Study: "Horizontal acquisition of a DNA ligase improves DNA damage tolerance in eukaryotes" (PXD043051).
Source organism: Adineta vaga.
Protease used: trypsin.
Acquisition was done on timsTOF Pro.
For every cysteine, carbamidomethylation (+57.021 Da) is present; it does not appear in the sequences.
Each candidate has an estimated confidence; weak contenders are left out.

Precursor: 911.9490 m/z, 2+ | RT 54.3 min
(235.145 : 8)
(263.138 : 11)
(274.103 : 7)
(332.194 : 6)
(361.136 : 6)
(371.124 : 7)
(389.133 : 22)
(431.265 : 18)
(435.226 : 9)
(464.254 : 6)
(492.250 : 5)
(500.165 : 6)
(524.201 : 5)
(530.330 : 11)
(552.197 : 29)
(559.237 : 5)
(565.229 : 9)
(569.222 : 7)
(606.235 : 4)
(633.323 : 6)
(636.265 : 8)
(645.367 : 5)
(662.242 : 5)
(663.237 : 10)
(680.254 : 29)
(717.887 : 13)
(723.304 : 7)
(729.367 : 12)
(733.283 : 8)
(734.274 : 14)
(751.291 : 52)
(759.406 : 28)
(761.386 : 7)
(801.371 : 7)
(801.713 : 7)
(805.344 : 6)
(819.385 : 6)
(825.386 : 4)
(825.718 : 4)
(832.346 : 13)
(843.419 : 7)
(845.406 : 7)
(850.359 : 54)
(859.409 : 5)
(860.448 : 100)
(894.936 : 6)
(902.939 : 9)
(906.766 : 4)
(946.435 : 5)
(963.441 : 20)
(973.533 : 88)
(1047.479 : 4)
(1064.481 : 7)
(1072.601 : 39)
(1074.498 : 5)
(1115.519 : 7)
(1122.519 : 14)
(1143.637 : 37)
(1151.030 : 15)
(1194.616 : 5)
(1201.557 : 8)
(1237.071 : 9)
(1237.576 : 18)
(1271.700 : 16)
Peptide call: DSGEYQAVITNDVGQVK (confidence 99%)
Precursor error: +4.9 ppm | Intensity explained: 70% | Precursor neutral mass: 1821.883 Da | Residues the ladder does not order: D1-E4, N11-D12, G14-K17
What each peak is: int(SGE) 274.103 | a_4 361.136 | b_4-H2O 371.124 | b_4 389.133 | y_4 431.265 | a_5 524.201 | y_5 530.330 | b_5 552.197 | b_6-H2O 662.242 | b_6 680.254 | y_13²⁺ 717.887 | b_7-H2O 733.283 | b_7-NH3 734.274 | b_7 751.291 | y_7 759.406 | b_8-H2O 832.346 | y_8-NH3 843.419 | b_8 850.359 | y_8 860.448 | precursor-H2O²⁺ 902.939 | b_9 963.441 | y_9 973.533 | b_10 1064.481 | y_10 1072.601 | y_11 1143.637 | y_12 1271.700